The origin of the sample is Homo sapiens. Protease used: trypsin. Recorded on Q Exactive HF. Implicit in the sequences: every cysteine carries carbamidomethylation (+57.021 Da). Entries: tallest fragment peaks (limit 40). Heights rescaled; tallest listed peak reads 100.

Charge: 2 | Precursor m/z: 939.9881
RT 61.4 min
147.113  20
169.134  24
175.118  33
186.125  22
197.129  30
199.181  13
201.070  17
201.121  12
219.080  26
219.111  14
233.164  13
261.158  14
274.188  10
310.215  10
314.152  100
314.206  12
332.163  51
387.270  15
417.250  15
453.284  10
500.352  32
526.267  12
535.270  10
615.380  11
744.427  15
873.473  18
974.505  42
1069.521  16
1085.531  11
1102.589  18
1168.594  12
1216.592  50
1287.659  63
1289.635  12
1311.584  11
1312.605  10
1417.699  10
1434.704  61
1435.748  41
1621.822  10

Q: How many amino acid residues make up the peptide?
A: Its length is 16 residues.

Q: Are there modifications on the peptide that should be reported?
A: No, there is none to report.

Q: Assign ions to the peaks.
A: [(175.118, "y1+"), (201.070, "b2-H2O+"), (201.121, "internal SL"), (219.080, "b2+"), (219.111, "internal FA"), (233.164, "internal IF-CO"), (261.158, "internal IF"), (274.188, "y2+"), (314.152, "b3-H2O+"), (314.206, "internal SLI"), (332.163, "b3+"), (387.270, "y3+"), (500.352, "y4+"), (615.380, "y5+"), (744.427, "y6+"), (873.473, "y7+"), (974.505, "y8+"), (1085.531, "y9-NH3+"), (1102.589, "y9+"), (1287.659, "y11+"), (1417.699, "y12-NH3+"), (1434.704, "y12+")]

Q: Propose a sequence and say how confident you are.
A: MSLIFANQTEEDILVR (very high)

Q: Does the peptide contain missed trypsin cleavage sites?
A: Zero missed sites.

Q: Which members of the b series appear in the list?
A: b2 and b3.

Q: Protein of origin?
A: NADH-cytochrome b5 reductase 2 (CYB5R2, Q6BCY4), residues 179 to 194.